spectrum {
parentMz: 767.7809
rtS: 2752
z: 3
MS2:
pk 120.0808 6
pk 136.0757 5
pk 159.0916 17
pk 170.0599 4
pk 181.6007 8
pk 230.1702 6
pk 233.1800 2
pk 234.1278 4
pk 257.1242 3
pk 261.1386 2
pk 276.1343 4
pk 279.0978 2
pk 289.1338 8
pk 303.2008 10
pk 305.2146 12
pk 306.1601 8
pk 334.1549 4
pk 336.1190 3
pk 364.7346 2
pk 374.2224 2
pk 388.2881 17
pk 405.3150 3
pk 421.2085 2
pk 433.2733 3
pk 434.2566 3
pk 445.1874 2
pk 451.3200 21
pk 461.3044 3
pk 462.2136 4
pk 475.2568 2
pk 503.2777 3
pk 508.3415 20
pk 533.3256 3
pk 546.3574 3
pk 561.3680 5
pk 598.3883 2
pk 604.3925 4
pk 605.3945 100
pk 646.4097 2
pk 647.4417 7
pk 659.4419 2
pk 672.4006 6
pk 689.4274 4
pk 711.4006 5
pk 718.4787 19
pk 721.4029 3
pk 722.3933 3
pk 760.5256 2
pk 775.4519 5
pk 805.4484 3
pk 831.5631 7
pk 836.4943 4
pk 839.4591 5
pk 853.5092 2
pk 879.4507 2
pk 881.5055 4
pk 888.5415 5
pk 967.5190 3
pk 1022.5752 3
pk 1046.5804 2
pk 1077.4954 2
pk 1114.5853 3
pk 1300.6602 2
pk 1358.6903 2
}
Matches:
1) WFQQK[TMTpro]YDGIILPGK[TMTpro] - 99%
PTMs: a TMTpro tag on K5 and a TMTpro tag on K14
Molecular formula: C98[13C]14H171N21[15N]4O26
Calculated mass: 2300.3178 Da
Matched intensity: 66%
Backbone bonds with an ion: 9 of 13
From protein: Large ribosomal subunit protein uL5 (Rpl11, Q9CXW4)
Protein positions: 165-178
Protein's organism: Mus musculus
Order not fixed by the main ion series: W1-F2, Q4-K5, Y6-D7, G8-I9
Explained peaks: y1+ = 451.32 | y2+ = 508.34 | y3+ = 605.39 | y3++ = 303.20 | y4+ = 718.48 | y5+ = 831.56 | b2+ = 334.15 | b3+ = 462.21 | b5+ = 1022.58 | b7+ = 1300.66 | b3-NH3+ = 445.19 | b5-NH3++ = 503.28 | a2+ = 306.16 | int QQ = 257.12 | int FQ = 276.13 | int YD = 279.10 | int YDG = 336.12 | int QK[TMTpro] = 561.37 | int QQK[TMTpro] = 689.43 | int K[TMTpro]YD = 711.40 | int FQQK[TMTpro] = 836.49 | int QK[TMTpro]YD = 839.46 | immonium F = 120.08 | immonium Y = 136.08 | immonium W = 159.09 | intact tag = 305.21

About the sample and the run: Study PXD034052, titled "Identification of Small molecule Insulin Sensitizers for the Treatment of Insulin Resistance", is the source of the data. Biological source: Mus musculus. Sample details: multiplex: pooled TMTpro-16plex channels of mixed experimental conditions. Digested with trypsin. Acquisition details: instrument Orbitrap Eclipse, fragmentation HCD.